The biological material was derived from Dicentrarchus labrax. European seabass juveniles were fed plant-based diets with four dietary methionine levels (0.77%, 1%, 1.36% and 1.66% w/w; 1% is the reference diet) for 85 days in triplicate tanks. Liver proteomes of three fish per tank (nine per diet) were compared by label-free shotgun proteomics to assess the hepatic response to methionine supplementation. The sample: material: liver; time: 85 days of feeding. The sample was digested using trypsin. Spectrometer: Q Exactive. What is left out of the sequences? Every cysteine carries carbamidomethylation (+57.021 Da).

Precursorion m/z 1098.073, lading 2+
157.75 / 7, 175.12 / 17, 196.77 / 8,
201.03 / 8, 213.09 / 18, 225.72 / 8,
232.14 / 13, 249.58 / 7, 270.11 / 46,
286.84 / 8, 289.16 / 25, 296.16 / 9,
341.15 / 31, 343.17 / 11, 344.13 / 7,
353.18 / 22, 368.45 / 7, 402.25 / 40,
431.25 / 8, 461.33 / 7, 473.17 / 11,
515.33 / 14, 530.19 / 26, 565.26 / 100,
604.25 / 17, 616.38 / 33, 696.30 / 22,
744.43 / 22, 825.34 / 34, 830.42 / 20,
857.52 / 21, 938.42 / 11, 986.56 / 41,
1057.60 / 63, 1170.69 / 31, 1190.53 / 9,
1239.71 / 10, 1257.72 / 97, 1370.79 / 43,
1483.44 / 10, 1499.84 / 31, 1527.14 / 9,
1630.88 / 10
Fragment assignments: 175.12 = y1 | 213.09 = internal PD | 270.11 = internal GPD | 289.16 = y2 | 296.16 = b3 | 341.15 = internal AGPD | 344.13 = internal PDM | 353.18 = b4 | 402.25 = y3 | 473.17 = internal PDME | 515.33 = y4 | 565.26 = b6 | 616.38 = y5 | 696.30 = b7 | 744.43 = y6 | 825.34 = b8 | 857.52 = y7 | 938.42 = b9 | 986.56 = y8 | 1057.60 = y9 | 1170.69 = y10 | 1239.71 = y11-H2O | 1257.72 = y11 | 1370.79 = y12 | 1499.84 = y13 | 1630.88 = y14
Ranked matches:
- [Gln->pyro-Glu]-QLAGPDMEISLAELQTILNR (firm, 99%)
Calculated mass: 2194.1304 Da | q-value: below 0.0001 | From protein: Calpain-1 catalytic subunit (capn1, A0A8C4HFM4) | Position in protein: 546-565 | Protein's organism: Dicentrarchus labrax | Precursor neutral mass: 2194.131 Da